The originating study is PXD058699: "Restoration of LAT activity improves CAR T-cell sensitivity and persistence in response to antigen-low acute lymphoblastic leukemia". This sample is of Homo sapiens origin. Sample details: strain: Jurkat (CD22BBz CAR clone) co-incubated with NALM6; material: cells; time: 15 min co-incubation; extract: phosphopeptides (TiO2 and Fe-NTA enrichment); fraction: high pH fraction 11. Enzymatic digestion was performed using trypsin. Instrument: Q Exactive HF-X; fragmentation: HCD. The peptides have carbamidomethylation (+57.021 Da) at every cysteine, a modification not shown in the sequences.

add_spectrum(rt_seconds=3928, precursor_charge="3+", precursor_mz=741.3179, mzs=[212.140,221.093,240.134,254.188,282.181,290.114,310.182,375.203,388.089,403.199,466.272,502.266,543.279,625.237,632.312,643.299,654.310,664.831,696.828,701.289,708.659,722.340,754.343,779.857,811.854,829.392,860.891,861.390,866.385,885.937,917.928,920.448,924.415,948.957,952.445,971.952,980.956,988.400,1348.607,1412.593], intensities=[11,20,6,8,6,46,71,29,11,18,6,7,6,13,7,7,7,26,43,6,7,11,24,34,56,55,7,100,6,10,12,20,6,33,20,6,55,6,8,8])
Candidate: YGS[Phospho]IVDDER[Label:13C(6)]LSAEEM[Oxidation]DER[Label:13C(6)] (99%)
Modifications: phosphorylation on S3, a heavy SILAC label on R9, oxidation on M15 and a heavy SILAC label on R18; Molecular formula: C74[13C]12H137N24O40PS; Explained intensity: 77%; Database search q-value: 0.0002; Taxon: Homo sapiens; Residues the ladder does not order: Y1-G2, R9-L10, S11-E13, E14-D16, E17-R18
Interpreted peaks: b2 at 221.09, b3-H3PO4 at 290.11, y2 at 310.18, b3 at 388.09, b4-H3PO4 at 403.20, b5-H3PO4 at 502.27, y10^2 at 632.31, y11-CH4SO^2 at 664.83, y11^2 at 696.83, y5 at 701.29, precursor-H3PO4^3 at 708.66, y12-CH4SO^2 at 722.34, y12^2 at 754.34, y13-CH4SO^2 at 779.86, y13^2 at 811.85, y14-CH4SO^2 at 829.39, y14^2 at 861.39, y15-CH4SO^2 at 885.94, y15^2 at 917.93, y16-H3PO4^2 at 952.45, y17-H3PO4^2 at 980.96, y8 at 988.40